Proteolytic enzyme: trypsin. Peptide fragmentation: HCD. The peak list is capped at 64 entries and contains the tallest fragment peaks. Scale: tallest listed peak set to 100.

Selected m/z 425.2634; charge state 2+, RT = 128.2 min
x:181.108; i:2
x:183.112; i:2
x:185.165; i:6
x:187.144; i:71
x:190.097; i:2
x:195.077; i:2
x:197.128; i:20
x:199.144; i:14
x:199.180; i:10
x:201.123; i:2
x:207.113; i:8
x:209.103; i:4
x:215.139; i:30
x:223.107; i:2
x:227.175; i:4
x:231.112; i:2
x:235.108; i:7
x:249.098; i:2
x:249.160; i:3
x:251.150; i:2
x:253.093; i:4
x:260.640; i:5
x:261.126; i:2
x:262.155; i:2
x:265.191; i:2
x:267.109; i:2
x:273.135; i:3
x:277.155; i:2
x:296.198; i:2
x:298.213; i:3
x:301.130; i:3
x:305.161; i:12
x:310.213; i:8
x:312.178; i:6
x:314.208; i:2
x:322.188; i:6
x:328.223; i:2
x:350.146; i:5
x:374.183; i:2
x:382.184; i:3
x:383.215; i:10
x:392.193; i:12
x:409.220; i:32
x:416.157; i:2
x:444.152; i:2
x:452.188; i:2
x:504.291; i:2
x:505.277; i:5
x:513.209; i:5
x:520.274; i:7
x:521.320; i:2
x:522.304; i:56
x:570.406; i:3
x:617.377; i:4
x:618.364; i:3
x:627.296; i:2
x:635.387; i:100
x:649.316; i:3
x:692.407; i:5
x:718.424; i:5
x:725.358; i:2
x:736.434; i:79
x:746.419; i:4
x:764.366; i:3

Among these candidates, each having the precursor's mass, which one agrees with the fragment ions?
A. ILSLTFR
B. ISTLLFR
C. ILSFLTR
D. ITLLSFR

The answer is D.

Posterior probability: 0.99
Marked peaks:
183.11: internal LS-H2O
187.14: a2
197.13: b2-H2O
199.18: internal LL-CO
201.12: internal LS
207.11: internal SF-CO
215.14: b2
227.18: internal LL
235.11: internal SF
296.20: internal LLS-H2O
305.16: y2-NH3
310.21: b3-H2O
314.21: internal LLS
322.19: y2
328.22: b3
392.19: y3-NH3
409.22: y3
504.29: y4-H2O
505.28: y4-NH3
522.30: y4
617.38: y5-H2O
618.36: y5-NH3
635.39: y5
718.42: y6-H2O
736.43: y6